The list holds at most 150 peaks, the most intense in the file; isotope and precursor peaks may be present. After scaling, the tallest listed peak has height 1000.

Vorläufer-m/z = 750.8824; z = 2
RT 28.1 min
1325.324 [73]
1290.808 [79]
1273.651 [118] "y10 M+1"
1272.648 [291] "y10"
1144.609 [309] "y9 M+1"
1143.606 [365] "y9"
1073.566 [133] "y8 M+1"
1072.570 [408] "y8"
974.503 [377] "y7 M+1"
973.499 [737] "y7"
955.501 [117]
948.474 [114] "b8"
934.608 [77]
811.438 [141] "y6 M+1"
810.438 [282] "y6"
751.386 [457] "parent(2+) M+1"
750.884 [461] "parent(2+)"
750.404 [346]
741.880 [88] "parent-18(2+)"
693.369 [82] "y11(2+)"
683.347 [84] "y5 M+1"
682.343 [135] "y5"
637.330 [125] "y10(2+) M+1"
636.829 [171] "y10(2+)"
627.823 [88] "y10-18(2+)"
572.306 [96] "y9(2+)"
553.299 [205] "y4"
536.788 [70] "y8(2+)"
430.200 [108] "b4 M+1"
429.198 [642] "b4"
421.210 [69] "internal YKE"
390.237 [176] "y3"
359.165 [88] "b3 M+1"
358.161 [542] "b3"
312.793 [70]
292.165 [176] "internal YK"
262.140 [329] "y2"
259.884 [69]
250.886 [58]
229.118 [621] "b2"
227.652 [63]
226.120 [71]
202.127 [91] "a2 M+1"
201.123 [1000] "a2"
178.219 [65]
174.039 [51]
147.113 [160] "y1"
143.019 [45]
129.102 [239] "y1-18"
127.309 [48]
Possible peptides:
1) DLEAVYKEYKDK (secure, 99%)
PTMs: none | Chemical formula: C68H105N15O23 | Monoisotopic mass: 1499.7508 Da | Explained intensity: 89% | Bond coverage: 11 of 11 | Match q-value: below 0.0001 | From protein: Glutathione peroxidase (Fjoh_2944, A5FFP8) | Position in protein: 80-91 | Observed mass: 1499.750 Da

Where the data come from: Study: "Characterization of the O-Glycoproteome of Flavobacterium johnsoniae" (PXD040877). Sample origin: Flavobacterium johnsoniae UW101. The sample: strain: UW101; extract: SDS-PAGE gel bands, trypsin digest. Digestion protease: trypsin. MS used: Orbitrap Fusion Lumos.